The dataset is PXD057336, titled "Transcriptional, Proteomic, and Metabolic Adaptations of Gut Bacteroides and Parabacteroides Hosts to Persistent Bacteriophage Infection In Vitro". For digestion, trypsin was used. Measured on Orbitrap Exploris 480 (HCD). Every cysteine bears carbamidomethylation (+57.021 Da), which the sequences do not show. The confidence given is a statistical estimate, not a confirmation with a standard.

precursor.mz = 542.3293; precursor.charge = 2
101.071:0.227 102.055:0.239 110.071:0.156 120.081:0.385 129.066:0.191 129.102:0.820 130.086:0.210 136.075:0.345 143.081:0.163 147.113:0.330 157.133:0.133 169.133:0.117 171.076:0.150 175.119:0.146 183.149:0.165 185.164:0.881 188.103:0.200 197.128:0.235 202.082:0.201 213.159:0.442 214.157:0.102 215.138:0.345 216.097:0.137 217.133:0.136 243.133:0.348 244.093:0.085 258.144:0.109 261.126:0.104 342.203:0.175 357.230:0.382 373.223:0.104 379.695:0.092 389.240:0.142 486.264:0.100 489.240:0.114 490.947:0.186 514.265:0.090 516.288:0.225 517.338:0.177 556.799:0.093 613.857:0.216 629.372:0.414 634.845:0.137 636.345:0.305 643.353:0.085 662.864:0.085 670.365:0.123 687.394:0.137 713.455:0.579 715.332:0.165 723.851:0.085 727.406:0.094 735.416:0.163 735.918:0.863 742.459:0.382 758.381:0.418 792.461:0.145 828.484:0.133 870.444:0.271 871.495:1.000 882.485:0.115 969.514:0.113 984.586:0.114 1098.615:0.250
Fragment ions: [(175.119, "y1 +R"), (516.288, "y4 +NNI"), (629.372, "y5 +I"), (742.459, "y6 +I"), (871.495, "y7 +E"), (984.586, "y8 +L"), (213.159, "b2 +VL"), (342.203, "b3 +E"), (185.164, "a2"), (102.055, "imm E")]
Sequence: VLEIINNIR (very strong)
Mass error: -0.7 ppm; Intensity explained: 26%; Bonds covered: 6 of 8; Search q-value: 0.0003; Protein: Acyl carrier protein (EAJ06_12455, A0A4Q5HCP6); Protein positions: 5-13; Observed mass: 1082.644 Da
Probably mixed in: NTQLEIPFKGNVDPVKLEK/4 at m/z 543.05, with y1 147.113, b2 216.097, y3 389.240, y4 517.338, y6 713.455, y7 828.484, y10 1098.615